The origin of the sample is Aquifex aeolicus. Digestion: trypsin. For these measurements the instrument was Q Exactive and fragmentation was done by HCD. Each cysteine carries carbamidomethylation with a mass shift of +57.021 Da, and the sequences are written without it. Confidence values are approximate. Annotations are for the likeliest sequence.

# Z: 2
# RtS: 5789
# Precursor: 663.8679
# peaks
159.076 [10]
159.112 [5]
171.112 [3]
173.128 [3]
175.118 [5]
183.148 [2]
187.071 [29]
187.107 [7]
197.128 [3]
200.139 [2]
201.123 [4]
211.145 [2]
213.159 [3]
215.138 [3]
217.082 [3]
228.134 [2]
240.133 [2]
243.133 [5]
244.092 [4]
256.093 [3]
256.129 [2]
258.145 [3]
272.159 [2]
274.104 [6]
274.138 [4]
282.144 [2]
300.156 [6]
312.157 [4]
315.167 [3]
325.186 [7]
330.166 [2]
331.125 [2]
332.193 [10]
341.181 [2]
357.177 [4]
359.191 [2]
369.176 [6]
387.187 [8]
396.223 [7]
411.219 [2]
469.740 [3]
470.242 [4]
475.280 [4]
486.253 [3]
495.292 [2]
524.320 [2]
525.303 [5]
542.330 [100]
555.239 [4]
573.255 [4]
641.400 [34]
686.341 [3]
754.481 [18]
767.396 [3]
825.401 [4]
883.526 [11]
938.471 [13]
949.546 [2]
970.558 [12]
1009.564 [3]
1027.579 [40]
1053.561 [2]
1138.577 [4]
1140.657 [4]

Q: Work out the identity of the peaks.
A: y3 +NAK 332.19, y5 +PL 542.33, y6 +V 641.40, y7 +I 754.48, y8 +E 883.53, y9 +S 970.56, y10 +G 1027.58, y11 +I 1140.66, b2 +GE 187.07, b3 +I 300.16, b4 +G 357.18, b6 +SE 573.26, b7 +I 686.34, y2-H2O 200.14, y2-NH3 201.12, y3-NH3 315.17, y5-NH3 525.30, y10-H2O 1009.56, b3-H2O 282.14, b6-H2O 555.24, b8-H2O 767.40, a2 159.08, a3 272.16, IG internal 171.11, PL-CO internal 183.15, VP internal 197.13, PL internal 211.15, IV internal 213.16, EI-CO internal 215.14, SE internal 217.08, LN internal 228.13, IGS-H2O internal 240.13, EI internal 243.13, GSE-H2O internal 256.09, IGS internal 258.15, GSE internal 274.10, SEI-H2O internal 312.16, PLN internal 325.19, SEI internal 330.17, EIGS internal 387.19, PLNA internal 396.22

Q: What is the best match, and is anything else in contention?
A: GEIGSEIVPLNAK
Confidence: 99%

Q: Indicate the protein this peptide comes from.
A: Methylthioribose-1-phosphate isomerase (mtnA, O67879), residues 253 to 265.

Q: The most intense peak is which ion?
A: m/z 542.330 is y5: the last 5 residues (PLNAK), charge 1+.

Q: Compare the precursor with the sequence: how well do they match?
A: The m/z calculates to 663.8668, so the error is +1.6 ppm.

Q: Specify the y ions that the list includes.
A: y3, y5, y6, y7, y8, y9, y10 and y11.